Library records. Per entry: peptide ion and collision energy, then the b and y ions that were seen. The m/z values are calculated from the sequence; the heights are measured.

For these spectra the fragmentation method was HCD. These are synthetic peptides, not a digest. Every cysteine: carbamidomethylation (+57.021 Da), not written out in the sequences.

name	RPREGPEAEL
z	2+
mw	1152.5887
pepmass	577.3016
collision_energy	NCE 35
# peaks
132.102 310 y1+, 254.161 250 b2+, 261.145 60 y2+, 347.193 60 b6++, 410.262 180 b3+
411.714 859 b7++, 447.233 250 b8++, 511.754 999 b9++, 596.326 90 b5+, 900.442 180 y8+
997.495 500 y9+

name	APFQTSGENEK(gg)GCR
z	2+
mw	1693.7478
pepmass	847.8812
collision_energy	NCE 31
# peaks
169.097 320 b2+, 175.119 80 y1+, 316.166 200 b3+, 392.171 240 y3+, 444.224 270 b4+
545.272 120 b5+, 575.749 50 y9++, 632.304 40 b6+, 634.309 150 y4+, 690.302 90 y11++
763.352 70 y5+, 763.836 170 y12++, 812.363 659 y13++, 818.368 50 b8+, 877.394 250 y6+
1006.437 120 y7+, 1063.458 589 y8+, 1150.491 999 y9+, 1251.538 989 y10+, 1303.591 50 b11+
1379.597 290 y11+, 1526.665 290 y12+

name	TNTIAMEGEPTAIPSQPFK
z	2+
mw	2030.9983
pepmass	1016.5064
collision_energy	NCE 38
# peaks
147.113 90 y1+, 216.098 330 b2+, 294.181 90 y2+, 317.146 300 b3+, 391.234 569 y3+
430.230 20 b4+, 501.267 80 b5+, 519.293 20 y4+, 606.325 50 y5+, 703.377 999 y6+
816.461 80 y7+, 887.499 40 y8+, 1085.599 150 y10+, 1271.663 50 y12+

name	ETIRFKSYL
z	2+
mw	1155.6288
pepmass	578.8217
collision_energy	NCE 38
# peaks
132.102 280 y1+, 231.098 210 b2+, 295.165 410 y2+, 431.743 280 b7++, 500.283 470 b4+
510.292 110 y4+, 513.274 130 b8++, 514.300 60 y8++, 647.351 180 b5+, 775.446 999 b6+
813.462 190 y6+, 862.478 370 b7+, 926.546 200 y7+, 1025.542 160 b8+, 1027.594 100 y8+